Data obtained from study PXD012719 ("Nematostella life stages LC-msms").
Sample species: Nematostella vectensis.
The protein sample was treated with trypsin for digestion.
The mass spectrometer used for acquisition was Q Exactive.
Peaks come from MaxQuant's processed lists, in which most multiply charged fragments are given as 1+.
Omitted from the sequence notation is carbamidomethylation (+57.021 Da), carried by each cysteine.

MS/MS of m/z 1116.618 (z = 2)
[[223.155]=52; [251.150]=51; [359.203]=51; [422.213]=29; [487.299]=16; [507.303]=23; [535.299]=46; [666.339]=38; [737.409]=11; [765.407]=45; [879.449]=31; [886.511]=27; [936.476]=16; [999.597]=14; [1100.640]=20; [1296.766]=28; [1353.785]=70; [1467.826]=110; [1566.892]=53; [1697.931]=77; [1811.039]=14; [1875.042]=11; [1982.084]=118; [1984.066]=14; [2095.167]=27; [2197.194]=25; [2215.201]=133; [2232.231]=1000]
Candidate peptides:
1) HIGNIMVNGPVTLGATGLKPSR - 99%
Explained intensity: 91%
Bond coverage: 13 of 21
Protein: Pyruvate carboxylase (NEMVEDRAFT_v1g178585, A7RIZ1)
Organism: Nematostella vectensis
Order not shown by the fragments: G3-N4, P10-V11, G14-L18, P20-R22
Matched peaks:
[[223.155]=52 a2; [251.150]=51 b2; [359.203]=51 y3; [422.213]=29 b4; [487.299]=16 y4; [507.303]=23 a5; [535.299]=46 b5; [666.339]=38 b6; [737.409]=11 a7; [765.407]=45 b7; [879.449]=31 b8; [886.511]=27 y9; [936.476]=16 b9; [999.597]=14 y10; [1100.640]=20 y11; [1296.766]=28 y13; [1353.785]=70 y14; [1467.826]=110 y15; [1566.892]=53 y16; [1697.931]=77 y17; [1811.039]=14 ?; [1875.042]=11 ?; [1982.084]=118 y20; [1984.066]=14 ?; [2095.167]=27 y21; [2197.194]=25 ?; [2215.201]=133 ?; [2232.231]=1000 p]